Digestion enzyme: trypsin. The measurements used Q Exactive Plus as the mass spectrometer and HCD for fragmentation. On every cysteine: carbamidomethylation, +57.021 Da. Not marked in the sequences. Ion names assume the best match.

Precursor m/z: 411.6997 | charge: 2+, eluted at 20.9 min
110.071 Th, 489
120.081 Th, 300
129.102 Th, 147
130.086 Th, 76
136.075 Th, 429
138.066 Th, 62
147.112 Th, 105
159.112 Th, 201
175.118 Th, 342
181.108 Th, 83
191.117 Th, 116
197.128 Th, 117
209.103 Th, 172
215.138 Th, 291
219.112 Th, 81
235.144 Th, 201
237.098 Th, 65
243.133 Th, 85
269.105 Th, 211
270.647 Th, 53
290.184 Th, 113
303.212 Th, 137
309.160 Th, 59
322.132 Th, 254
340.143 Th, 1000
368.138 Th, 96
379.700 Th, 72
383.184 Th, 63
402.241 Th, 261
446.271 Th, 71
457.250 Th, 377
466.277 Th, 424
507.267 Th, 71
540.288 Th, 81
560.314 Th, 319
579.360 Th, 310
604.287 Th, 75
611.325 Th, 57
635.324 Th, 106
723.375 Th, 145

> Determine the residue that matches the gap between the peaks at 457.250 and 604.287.
The distance between the peaks is 147.037, which fits the residue mass of methionine (M) with oxidation, 147.035.

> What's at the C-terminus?
R, that is, arginine.

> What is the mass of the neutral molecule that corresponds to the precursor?
Neutral mass = 2 × (m/z − 1.00728) = 821.385 Da.

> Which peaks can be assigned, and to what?
y_1 +R = 175.118 | y_4 +PNA = 457.250 | y_5 +M[+15.9949] = 604.287 | b_2 +FA = 219.112 | y_5-CH4SO = 540.288 | y_6-CH4SO = 611.325 | a_2 = 191.117 | parent-CH4SO++ = 379.700 | imm F = 120.081

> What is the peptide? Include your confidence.
FAM[+15.9949]PNAR
How sure: 0.98

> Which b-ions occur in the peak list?
b2.